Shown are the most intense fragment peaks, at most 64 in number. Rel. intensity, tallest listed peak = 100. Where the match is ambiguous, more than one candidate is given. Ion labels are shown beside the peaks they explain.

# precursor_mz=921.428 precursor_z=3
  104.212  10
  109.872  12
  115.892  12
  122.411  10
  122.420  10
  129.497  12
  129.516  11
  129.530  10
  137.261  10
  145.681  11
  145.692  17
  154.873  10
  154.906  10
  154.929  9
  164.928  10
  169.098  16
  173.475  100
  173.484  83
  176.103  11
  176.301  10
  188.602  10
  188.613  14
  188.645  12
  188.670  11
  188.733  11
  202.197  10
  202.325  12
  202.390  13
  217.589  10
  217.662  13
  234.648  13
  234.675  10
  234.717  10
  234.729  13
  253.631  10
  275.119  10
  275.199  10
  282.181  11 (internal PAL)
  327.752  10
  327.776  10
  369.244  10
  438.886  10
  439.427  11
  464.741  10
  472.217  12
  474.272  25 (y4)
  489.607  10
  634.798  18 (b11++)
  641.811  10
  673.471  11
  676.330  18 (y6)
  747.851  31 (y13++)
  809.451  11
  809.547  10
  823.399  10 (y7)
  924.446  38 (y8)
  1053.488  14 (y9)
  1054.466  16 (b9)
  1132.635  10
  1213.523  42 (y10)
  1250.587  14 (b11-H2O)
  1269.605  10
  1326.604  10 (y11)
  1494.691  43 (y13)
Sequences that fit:
- AIC(+57.02)NHLGC(+57.02)QITPALC(+57.02)ETFSDGEIR (prob. 0.90)
Elemental formula: C115H184N34O39S3
Source protein: Ribose-phosphate pyrophosphokinase (prsA, Q72BQ9)
Position in protein: 19-42
Organism: Nitratidesulfovibrio vulgaris
Neutral mass: 2761.262 Da
Residues whose order the peaks leave open: A1-Q9, I10-T11, P12-A13, S19-D20, G21-R24

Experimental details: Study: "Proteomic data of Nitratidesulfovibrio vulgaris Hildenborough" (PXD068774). Sample source (organism): Nitratidesulfovibrio vulgaris str. Hildenborough. Recorded for this sample: strain: Hildenborough DSM 644; material: whole cell pellet; treatment: no sulfamethoxazole; dose: 0 µM; medium: hydrogen, acetate, sulfate; time: day 31, late stationary phase; extract: tryptic digest of crude extract. Proteins were proteolysed with trypsin. Measured on Orbitrap Fusion (HCD).